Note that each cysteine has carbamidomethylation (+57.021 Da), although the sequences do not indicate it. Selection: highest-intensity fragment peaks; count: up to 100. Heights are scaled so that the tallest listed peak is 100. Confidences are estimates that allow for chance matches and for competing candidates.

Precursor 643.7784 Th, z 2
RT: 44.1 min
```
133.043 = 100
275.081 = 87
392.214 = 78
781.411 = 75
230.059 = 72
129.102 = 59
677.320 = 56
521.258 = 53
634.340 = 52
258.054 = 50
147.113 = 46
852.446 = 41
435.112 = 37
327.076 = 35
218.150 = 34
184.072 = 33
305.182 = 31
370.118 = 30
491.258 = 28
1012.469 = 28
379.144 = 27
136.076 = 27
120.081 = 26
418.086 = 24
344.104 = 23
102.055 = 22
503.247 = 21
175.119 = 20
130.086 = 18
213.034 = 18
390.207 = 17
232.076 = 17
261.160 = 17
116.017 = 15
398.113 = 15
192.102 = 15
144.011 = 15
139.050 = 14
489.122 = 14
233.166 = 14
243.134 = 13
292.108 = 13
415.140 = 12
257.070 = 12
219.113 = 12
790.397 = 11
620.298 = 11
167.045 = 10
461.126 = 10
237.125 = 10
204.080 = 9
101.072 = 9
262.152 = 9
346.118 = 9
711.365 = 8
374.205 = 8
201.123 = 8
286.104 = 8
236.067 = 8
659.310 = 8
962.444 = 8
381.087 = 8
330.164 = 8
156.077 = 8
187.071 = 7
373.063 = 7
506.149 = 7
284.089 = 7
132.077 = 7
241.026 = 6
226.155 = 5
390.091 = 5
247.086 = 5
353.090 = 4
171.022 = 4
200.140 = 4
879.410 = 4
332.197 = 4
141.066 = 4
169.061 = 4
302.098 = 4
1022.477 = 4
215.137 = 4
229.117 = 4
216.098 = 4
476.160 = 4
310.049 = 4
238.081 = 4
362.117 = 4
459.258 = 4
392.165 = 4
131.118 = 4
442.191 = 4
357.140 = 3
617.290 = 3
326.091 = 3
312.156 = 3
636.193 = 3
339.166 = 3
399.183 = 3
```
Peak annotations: 147.113 y1 +K, 218.150 y2 +A, 305.182 y3 +S, 392.214 y4 +S, 521.258 y5 +E, 634.340 y6 +L, 781.411 y7 +F, 852.446 y8 +A, 1012.469 y9 +C, 275.081 b2 +CN, 435.112 b3 +C, 506.149 b4 +A, 129.102 y1-H2O, 130.086 y1-NH3, 200.140 y2-H2O, 201.123 y2-NH3, 374.205 y4-H2O, 503.247 y5-H2O, 257.070 b2-H2O, 258.054 b2-NH3, 418.086 b3-NH3, 489.122 b4-NH3, 636.193 b5-NH3, 133.043 a1, 247.086 a2, 204.080 int CA-CO, 215.137 int LE-CO, 219.113 int AF, 232.076 int CA, 233.166 int FL-CO, 243.134 int LE, 261.160 int FL, 312.156 int LES-H2O, 330.164 int LES, 332.197 int AFL, 346.118 int NCA, 379.144 int CAF, 102.055 Imm-E, 120.081 Imm-F
Possible identities:
- CNCAFLESSAK, very strong, 99%
Share of listed intensity explained: 60%
Cleavages seen: 9 of 10
From protein: Ras-related protein Rap-1A (RAP1A, P62834)
Protein positions: 139-149
Observed mass: 1285.542 Da

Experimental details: The material is from Homo sapiens. The sample: material: primary macrophages; treatment: influenza A virus infection (H3N2 Udorn); time: 6 h; extract: phosphopeptide enrichment (iron affinity); method: Q Exactive positive DDA top10 HCD, 110 min gradient. Dissociation method: HCD.